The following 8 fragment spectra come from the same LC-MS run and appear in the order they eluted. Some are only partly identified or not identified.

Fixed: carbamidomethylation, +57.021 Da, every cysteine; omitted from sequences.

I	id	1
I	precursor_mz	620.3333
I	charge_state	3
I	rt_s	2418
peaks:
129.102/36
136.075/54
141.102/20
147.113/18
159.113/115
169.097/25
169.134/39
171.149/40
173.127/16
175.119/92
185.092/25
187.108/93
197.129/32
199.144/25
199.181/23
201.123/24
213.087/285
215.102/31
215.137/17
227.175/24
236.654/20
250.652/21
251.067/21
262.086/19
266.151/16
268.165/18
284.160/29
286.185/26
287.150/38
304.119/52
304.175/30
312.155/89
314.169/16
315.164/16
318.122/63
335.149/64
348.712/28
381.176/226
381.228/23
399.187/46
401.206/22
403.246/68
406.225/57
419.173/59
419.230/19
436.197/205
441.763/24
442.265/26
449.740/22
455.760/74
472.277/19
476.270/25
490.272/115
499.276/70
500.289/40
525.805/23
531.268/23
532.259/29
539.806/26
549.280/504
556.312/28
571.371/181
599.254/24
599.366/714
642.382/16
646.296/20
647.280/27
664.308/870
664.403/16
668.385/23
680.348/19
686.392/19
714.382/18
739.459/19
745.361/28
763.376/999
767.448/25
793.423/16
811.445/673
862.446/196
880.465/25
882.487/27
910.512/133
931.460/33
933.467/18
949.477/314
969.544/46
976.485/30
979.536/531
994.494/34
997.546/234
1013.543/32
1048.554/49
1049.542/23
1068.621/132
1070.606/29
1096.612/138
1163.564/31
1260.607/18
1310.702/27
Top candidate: FRVPVPDVSVVDLTCR
Conf.: near certain
Formula: C82H135N23O24S | Precursor error: +0.5 ppm | Explained intensity: 86% | Precursor neutral mass: 1857.978 Da | Order taken from the database: F1-R2
Annotated peaks: 763.38 = y6, 664.31 = y5, 599.37 = b5, 811.45 = b7, 979.54 = b9-H2O, 549.28 = y4, 949.48 = y8, 213.09 = int PD, 997.55 = b9, 436.20 = y3, 862.45 = y7, 571.37 = a5, 1096.61 = b10, 910.51 = b8, 1068.62 = a10, 490.27 = b9-H2O²⁺, 159.11 = int VS-CO, 187.11 = int VS, 175.12 = y1, 312.16 = int VPD, 455.76 = b8²⁺, 499.28 = b9²⁺, 403.25 = b3, 335.15 = y2, 318.12 = y2-NH3, 419.17 = y3-NH3, 406.23 = b7²⁺, 1048.55 = y9, 399.19 = int PDVS, 969.54 = a9, 171.15 = int VV-CO, 169.13 = int VP-CO, 287.15 = b2-NH3, 931.46 = y8-H2O, 197.13 = int VP, 1163.56 = y10, 215.10 = int DV, 304.18 = b2, 532.26 = y4-NH3, 348.71 = b6²⁺, 745.36 = y6-H2O, 647.28 = y5-NH3, 1310.70 = b12, 539.81 = b10-H2O²⁺, 199.14 = int VV, 169.10 = int VS-H2O, 185.09 = int PD-CO, 531.27 = y4-H2O, 250.65 = b4²⁺, 646.30 = y5-H2O, 262.09 = int TC, 680.35 = y12²⁺, 215.14 = int LT, 314.17 = int VVD

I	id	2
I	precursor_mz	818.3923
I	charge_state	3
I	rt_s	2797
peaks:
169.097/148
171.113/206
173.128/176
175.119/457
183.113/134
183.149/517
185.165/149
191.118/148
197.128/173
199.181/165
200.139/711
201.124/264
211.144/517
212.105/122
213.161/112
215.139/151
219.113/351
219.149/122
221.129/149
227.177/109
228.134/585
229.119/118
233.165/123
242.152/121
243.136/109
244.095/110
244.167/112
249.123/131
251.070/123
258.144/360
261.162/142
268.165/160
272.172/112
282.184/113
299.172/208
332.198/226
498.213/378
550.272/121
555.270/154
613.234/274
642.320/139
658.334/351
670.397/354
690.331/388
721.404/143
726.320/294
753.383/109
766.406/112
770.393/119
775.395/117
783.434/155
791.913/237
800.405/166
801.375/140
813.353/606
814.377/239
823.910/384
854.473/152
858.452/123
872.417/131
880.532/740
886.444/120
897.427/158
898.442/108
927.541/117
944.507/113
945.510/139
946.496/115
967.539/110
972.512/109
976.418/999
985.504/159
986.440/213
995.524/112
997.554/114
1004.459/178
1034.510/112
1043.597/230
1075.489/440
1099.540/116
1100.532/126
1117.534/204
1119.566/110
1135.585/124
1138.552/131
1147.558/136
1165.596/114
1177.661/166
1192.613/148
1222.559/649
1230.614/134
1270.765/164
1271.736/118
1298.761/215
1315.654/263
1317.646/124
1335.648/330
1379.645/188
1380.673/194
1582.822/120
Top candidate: NIASGGAAGAM[+15.9949]SLLFVYSLDYCR as its M+1 isotope
Conf.: near certain
Formula: C107H166N28O34S2 | Explained intensity: 31% | Precursor neutral mass: 2452.155 Da (M+1 peak) | Order taken from the database: N1-I2, S4-A8, G9-L13, Y21-C22
Annotated peaks: 976.42 = y7, 200.14 = a2, 1222.56 = y9, 813.35 = y6, 228.13 = b2, 175.12 = y1, 1075.49 = y8, 498.21 = y3, 1335.65 = y10, 726.32 = y5, 613.23 = y4, 986.44 = b12-H2O, 299.17 = b3, 1117.53 = b13, 642.32 = b8, 1230.61 = b14

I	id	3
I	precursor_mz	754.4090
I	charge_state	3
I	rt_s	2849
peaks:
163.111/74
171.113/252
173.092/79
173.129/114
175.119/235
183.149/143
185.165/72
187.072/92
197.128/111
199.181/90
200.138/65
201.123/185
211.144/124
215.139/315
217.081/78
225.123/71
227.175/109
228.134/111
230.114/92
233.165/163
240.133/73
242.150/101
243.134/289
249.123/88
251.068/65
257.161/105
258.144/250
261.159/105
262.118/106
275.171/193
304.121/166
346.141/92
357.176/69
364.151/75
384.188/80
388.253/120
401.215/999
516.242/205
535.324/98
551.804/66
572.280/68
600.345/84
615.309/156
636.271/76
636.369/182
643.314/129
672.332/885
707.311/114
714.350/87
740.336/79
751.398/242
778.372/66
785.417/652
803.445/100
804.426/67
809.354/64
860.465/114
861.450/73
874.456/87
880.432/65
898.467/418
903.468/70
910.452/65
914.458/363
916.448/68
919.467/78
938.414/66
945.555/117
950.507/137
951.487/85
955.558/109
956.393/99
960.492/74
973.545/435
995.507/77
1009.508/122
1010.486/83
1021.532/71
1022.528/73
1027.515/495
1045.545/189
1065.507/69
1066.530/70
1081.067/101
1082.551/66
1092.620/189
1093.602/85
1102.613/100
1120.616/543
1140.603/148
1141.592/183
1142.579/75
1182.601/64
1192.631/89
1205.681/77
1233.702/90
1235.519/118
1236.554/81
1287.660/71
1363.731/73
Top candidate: VATATRPYLFIEFDTFIQK as its M+1 isotope
Conf.: near certain
Formula: C108H162N24O29 | Explained intensity: 34% | Precursor neutral mass: 2260.205 Da (M+1 peak) | Order taken from the database: T3-R6, P7-Y8, Q18-K19
Annotated peaks: 1120.62 = b10, 1027.52 = y8, 973.55 = b9, 898.47 = y7, 171.11 = b2, 258.14 = y2-NH3, 751.40 = y6, 275.17 = y2, 1045.55 = y17²⁺, 1092.62 = a10, 636.37 = y5, 1140.60 = y9, 950.51 = y15-H2O²⁺, 1009.51 = y8-H2O, 388.25 = y3, 945.56 = a9, 860.47 = b8, 257.16 = y2-H2O, 1081.07 = y18²⁺, 1102.61 = b10-H2O, 535.32 = y4, 346.14 = int FDT-H2O, 1233.70 = b11, 600.35 = b6, 1010.49 = y8-NH3, 364.15 = int FDT, 1287.66 = y10, 551.80 = b10-H2O²⁺

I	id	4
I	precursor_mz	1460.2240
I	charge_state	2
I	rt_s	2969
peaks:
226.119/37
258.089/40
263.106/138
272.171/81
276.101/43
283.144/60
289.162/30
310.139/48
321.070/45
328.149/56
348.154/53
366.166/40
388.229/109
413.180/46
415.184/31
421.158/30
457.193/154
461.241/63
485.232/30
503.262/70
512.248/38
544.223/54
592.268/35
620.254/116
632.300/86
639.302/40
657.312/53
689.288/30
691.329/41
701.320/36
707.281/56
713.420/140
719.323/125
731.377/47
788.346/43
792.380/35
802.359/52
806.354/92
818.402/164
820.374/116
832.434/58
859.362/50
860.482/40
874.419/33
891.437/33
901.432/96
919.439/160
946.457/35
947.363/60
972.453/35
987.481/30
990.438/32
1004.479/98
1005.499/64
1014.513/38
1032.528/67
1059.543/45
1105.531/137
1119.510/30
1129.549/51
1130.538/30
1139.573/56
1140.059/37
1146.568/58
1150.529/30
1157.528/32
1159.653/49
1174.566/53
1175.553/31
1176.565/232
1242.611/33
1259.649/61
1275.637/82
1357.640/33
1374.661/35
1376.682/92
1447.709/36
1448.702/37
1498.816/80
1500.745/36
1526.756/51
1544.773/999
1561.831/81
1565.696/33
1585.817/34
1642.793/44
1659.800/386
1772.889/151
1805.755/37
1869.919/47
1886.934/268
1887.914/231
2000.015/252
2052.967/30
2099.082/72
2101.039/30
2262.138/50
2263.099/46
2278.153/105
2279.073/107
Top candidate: LSPTEEYVLNLDPATVATWSVEDVNR as its M+1 isotope
Conf.: near certain
Formula: C129H200N32O45 | Explained intensity: 63% | Precursor neutral mass: 2918.433 Da (M+1 peak) | Order taken from the database: L1-E6, N25-R26
Annotated peaks: 1544.77 = y14, 1659.80 = y15, 1886.93 = y17, 2000.02 = y18, 1176.57 = y10, 818.40 = y7, 919.44 = b8, 457.19 = int PTEE, 1772.89 = y16, 1105.53 = y9, 719.32 = int PTEEYV, 820.37 = b7, 620.25 = int PTEEY, 388.23 = y3, 1004.48 = y8, 901.43 = b8-H2O, 1376.68 = y12, 632.30 = y5, 1275.64 = y11, 2099.08 = y19, 503.26 = y4, 1032.53 = b9, 1259.65 = b11, 1146.57 = b10, 328.15 = int PTE, 657.31 = b6, 802.36 = b7-H2O, 1129.55 = b10-NH3, 1526.76 = y14-H2O, 2262.14 = y20, 310.14 = int PTE-H2O, 731.38 = y6, 1869.92 = y17-NH3, 1642.79 = y15-NH3, 639.30 = b6-H2O, 1014.51 = b9-H2O, 1448.70 = y13 13C, 1447.71 = y13, 792.38 = a7, 1242.61 = b11-NH3, 1357.64 = b12-NH3, 415.18 = int SPTE, 289.16 = y2, 2101.04 = b19

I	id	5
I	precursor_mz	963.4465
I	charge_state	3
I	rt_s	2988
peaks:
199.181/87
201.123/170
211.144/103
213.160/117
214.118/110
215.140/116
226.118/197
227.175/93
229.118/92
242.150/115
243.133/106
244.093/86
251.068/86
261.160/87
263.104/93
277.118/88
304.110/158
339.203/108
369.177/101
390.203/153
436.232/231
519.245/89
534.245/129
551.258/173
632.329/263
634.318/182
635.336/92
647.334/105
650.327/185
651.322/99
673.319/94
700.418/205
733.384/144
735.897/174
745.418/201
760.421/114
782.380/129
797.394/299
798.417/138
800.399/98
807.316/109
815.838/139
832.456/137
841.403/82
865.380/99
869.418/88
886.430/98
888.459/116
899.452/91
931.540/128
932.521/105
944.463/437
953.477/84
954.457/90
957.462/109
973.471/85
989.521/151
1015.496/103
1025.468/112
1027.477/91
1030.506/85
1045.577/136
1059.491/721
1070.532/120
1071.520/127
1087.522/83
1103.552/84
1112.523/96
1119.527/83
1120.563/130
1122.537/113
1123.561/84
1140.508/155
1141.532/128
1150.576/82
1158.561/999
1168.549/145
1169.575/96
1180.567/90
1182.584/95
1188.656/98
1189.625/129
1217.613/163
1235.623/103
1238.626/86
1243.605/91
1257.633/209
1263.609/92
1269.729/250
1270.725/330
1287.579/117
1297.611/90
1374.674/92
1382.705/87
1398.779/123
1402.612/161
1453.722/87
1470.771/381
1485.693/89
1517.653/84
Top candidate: STAGNTHLGGEDFDNNVVDFFVN[+0.9840]NFR as its M+1 isotope
Conf.: toss-up
Precursor neutral mass: 2887.318 Da (M+1 peak)
Annotated peaks: 1158.56 = y9, 1059.49 = y8, 944.46 = y7, 797.39 = y6, 436.23 = y3, 1257.63 = y10, 650.33 = y5, 551.26 = y4, 1140.51 = b12, 815.84 = b16²⁺, 782.38 = b8, 1141.53 = y9-NH3, 1287.58 = b13, 1025.47 = b11, 865.38 = b17²⁺, 244.09 = int GGE

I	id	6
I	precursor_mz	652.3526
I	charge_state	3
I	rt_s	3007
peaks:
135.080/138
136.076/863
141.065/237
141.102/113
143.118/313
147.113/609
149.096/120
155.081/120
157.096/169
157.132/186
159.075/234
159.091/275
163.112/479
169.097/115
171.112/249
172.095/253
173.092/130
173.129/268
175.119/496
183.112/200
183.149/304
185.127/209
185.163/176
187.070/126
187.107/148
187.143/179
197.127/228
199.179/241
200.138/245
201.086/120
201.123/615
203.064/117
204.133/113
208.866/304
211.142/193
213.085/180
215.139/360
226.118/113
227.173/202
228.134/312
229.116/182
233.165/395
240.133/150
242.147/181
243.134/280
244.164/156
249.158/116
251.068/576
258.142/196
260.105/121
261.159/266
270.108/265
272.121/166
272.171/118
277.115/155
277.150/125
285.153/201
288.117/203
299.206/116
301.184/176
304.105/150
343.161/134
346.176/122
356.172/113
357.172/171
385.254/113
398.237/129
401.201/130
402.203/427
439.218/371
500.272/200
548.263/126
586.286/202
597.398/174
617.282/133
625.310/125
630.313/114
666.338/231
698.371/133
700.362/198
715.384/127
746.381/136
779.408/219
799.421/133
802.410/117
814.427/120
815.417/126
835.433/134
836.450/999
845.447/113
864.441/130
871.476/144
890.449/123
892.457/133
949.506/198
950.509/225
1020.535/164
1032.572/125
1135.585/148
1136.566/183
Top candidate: GTELFLGVDALGLNIYEK as its M+3 isotope
Conf.: near certain
Formula: C90H142N20O28 | Explained intensity: 28% | Precursor neutral mass: 1954.036 Da (M+3 peak) | Order taken from the database: G1-T2, L6-V8, D9-L11, G12-L13, N14-I15, Y16-E17
Annotated peaks: 836.45 = y7, 136.08 = imm Y, 147.11 = y1, 439.22 = y3, 270.11 = b3-H2O, 141.07 = b2-H2O, 159.08 = b2, 666.34 = y5, 288.12 = b3, 285.15 = int GLN, 700.36 = b7-H2O, 258.14 = y2-H2O, 242.15 = int ALG, 357.17 = int DALG, 272.12 = int GVD, 1135.59 = y10, 343.16 = int GVDA, 799.42 = b8-H2O, 401.20 = b4, 398.24 = int LGLN, 548.26 = b5

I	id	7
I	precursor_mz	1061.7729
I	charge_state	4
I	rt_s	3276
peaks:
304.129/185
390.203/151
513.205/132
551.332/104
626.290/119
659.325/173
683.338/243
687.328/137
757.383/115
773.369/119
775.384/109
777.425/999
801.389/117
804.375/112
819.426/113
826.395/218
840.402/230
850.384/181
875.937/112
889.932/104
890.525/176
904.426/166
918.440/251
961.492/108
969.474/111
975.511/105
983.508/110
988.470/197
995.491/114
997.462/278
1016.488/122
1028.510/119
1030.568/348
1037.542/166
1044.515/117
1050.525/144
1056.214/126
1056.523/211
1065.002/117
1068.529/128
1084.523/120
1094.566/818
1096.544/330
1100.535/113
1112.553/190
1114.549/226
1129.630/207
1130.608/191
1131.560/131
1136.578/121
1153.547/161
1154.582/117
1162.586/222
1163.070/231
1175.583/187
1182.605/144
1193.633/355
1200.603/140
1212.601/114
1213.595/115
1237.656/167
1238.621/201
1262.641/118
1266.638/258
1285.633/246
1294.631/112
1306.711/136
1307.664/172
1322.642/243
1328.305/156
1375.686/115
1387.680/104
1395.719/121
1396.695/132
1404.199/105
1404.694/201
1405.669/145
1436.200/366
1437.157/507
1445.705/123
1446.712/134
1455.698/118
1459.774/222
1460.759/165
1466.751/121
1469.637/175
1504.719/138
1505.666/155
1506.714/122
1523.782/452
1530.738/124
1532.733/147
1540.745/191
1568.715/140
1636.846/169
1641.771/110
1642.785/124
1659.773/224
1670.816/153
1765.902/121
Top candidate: FIEGSWAILFAHPADYTPVCTTELGCLVGM[+15.9949]IPEFTKR as its M+1 isotope
Conf.: near certain
Formula: C194H292N46O55S3 | Explained intensity: 36% | Precursor neutral mass: 4243.062 Da (M+1 peak) | Order taken from the database: F1-I2, G4-A11, A14-D15, Y16-T17, P18-T22, P32-E33, F34-R37
Annotated peaks: 777.43 = y6, 1094.57 = y9, 1523.78 = y13, 1436.20 = y25²⁺, 1193.63 = y10, 1030.57 = y9-CH4SO, 1285.63 = y22-H2O²⁺, 1162.59 = y20²⁺, 1459.77 = y13-CH4SO, 1129.63 = y10-CH4SO, 1404.69 = y25-CH4SO²⁺ 13C, 890.53 = y7, 1636.85 = y14, 1037.54 = y8, 1328.31 = y35³⁺, 390.20 = b3, 1504.72 = y26²⁺, 1306.71 = y11, 1466.75 = y12, 1765.90 = y15, 773.37 = b7-H2O, 1262.64 = y22-CH4SO²⁺, 1294.63 = y22²⁺, 775.38 = y20³⁺, 1404.20 = y25-CH4SO²⁺, 975.51 = y17-H2O²⁺, 551.33 = y4, 1387.68 = y24²⁺

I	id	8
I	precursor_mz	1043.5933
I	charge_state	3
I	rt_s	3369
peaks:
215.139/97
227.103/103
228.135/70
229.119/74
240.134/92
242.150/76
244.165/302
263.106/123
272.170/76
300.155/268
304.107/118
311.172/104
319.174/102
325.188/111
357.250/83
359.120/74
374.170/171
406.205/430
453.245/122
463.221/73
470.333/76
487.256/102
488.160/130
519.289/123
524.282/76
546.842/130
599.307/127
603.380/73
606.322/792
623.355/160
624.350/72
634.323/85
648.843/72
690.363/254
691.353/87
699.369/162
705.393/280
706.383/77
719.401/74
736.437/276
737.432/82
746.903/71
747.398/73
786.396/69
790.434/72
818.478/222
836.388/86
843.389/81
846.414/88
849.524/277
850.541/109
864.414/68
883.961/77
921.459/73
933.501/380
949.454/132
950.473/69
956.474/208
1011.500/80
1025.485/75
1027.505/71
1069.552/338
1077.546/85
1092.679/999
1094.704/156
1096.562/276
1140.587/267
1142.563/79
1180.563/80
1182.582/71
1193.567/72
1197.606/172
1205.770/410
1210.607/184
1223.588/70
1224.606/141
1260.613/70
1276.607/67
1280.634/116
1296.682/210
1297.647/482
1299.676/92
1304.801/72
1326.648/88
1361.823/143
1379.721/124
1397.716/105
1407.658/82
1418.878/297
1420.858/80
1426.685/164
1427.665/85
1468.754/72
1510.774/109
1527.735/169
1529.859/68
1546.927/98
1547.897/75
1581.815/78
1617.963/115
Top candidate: NDEELNKLLAGVTIAQGGVLPNIQAVLLPK as its M+1 isotope
Conf.: very likely
Formula: C140H239N37O43 | Explained intensity: 39% | Precursor neutral mass: 3127.758 Da (M+1 peak) | Order taken from the database: N1-E3, L5-K7, G18-V19, P21-V26, P29-K30
Annotated peaks: 1092.68 = y10, 1205.77 = y11, 1069.55 = b9, 244.17 = y2, 1418.88 = y14, 1140.59 = b10, 690.36 = b13-H2O²⁺, 1296.68 = b12, 956.47 = b8, 1197.61 = b11, 699.37 = b13²⁺, 623.36 = int PNIQAV, 546.84 = y10²⁺, 488.16 = b4, 599.31 = b11²⁺, 1379.72 = b13-H2O, 453.25 = int PNIQ, 1617.96 = y16, 325.19 = int LPN, 1397.72 = b13, 1546.93 = y15, 357.25 = y3, 843.39 = b7, 1180.56 = b11-NH3, 883.96 = b17²⁺, 470.33 = y4, 242.15 = int LAG, 524.28 = int PNIQA, 359.12 = b3, 603.38 = y11²⁺, 747.40 = b14-NH3²⁺, 648.84 = b12²⁺, 746.90 = b14-H2O²⁺, 228.14 = int AGV

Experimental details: Sample: Pocillopora acuta. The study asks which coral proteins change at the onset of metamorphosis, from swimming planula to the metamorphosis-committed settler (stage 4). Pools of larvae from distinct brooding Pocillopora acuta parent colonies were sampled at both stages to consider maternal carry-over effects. Conditions of this sample: material: whole larvae (pool of 10); time: stage 4 settler. Proteins were digested with trypsin. Fragmentation was carried out by HCD, with Q Exactive HF as the instrument.